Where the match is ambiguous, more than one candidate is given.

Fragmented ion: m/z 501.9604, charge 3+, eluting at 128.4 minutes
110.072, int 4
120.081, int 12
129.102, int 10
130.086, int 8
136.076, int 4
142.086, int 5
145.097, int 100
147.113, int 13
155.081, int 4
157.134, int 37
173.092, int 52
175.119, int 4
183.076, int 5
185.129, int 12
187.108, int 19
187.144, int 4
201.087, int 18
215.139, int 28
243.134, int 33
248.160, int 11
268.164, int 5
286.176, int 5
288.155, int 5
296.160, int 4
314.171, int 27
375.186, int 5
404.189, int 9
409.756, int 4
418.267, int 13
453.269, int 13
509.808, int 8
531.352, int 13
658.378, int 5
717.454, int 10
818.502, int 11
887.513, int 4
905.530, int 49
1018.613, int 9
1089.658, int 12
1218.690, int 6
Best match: TAIEAISTK(cm)LGLTK, 75%
Peak labels: y1-H2O = 129.102, y1-NH3 = 130.086, a2 = 145.097, y1 = 147.113, b2-H2O = 155.081, internal AI-CO = 157.134, b2 = 173.092, internal EA-H2O = 183.076, internal AI = 185.129, internal LT-CO = 187.144, internal EA = 201.087, internal LT = 215.139, internal IE = 243.134, y2 = 248.160, b3-H2O = 268.164, b3 = 286.176, internal TK(cm) = 288.155, internal AIE-H2O = 296.160, internal AIE = 314.171, internal STK(cm) = 375.186, y7 2+ = 409.756, y4 = 418.267, y8 2+ = 453.269, y9 2+ = 509.808, y5 = 531.352, y6 = 717.454, y7 = 818.502, y8-H2O = 887.513, y8 = 905.530, y9 = 1018.613, y10 = 1089.658, y11 = 1218.690

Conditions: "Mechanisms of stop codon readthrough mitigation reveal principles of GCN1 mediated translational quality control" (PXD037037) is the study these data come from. The study's record names Caenorhabditis elegans and Homo sapiens. The protease used was trypsin. Note that the data were acquired on Q Exactive HF with HCD fragmentation.